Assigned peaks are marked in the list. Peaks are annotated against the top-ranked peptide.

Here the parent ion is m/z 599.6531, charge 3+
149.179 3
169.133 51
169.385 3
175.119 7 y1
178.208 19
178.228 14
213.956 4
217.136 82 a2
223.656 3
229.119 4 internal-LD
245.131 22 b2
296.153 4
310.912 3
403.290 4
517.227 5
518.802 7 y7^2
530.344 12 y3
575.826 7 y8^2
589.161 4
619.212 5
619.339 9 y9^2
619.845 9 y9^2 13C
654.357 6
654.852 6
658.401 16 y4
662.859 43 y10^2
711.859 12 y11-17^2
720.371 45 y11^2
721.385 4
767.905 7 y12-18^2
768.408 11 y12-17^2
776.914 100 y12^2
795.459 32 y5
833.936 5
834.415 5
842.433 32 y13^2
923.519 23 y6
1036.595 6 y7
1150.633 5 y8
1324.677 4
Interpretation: IMLDSSNLQHQK[GG]IR (99%)
PTMs: a diglycine remnant of ubiquitin on K12; Chemical formula: C75H129N25O24S; Precursor mass error: +0.7 ppm; Intensity explained: 76%; Bonds covered: 12 of 13; Protein: Exosome complex exonuclease RRP44 (DIS3, Q9Y2L1); Protein positions: 911-924; Measured neutral mass: 1795.937 Da

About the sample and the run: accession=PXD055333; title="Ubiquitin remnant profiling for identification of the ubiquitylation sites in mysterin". The sample was taken from Homo sapiens. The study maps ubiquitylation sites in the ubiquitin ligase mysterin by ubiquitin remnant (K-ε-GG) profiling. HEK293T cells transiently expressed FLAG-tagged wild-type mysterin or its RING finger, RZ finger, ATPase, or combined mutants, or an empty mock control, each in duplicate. Sample conditions: strain: HEK293T; material: cells; genotype: mysterin ATPase mutant (K2426A/K2775A) overexpression; extract: K-ε-GG ubiquitin remnant peptide enrichment. The digesting enzyme was trypsin. Peptides were fragmented with HCD and the spectra were recorded on Orbitrap Fusion Lumos.